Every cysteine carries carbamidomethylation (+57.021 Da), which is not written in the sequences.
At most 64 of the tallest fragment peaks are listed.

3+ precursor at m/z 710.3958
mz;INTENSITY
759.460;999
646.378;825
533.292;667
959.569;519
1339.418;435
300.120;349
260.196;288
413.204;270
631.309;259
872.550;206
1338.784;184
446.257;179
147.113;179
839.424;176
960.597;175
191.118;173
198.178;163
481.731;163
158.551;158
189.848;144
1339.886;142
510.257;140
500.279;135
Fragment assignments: 147.113 is y1; 260.196 is y2; 446.257 is y4; 533.292 is y5; 646.378 is y6; 759.460 is y7; 872.550 is y8; 959.569 is y9; 631.309 is b6; 191.118 is a2; 300.120 is internal-PSD; 413.204 is internal-PSDL; 510.257 is internal-PSDLP
Suggested sequence: FAPSDLPLSELSLLLSGEIK
Conf.: 90%
PTMs: none
Elemental formula: C98H161N21O31
Share of listed intensity explained: 73%
Cleavages seen: 9 of 19
Observed mass: 2128.166 Da
Residues the ladder does not order: F1-L6, P7-L11, G17-E18

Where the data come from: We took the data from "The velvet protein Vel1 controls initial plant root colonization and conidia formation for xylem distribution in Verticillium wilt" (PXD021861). Sample: Verticillium dahliae JR2. Sample conditions: strain: JR2; material: mycelium; medium: potato dextrose medium; time: 72 h growth; extract: GFP-Trap affinity pull-down. Proteins were subjected to digestion with trypsin. Instrument | Q Exactive HF. Processing: isotope clusters collapsed and converted to charge 1; other peaks left as measured.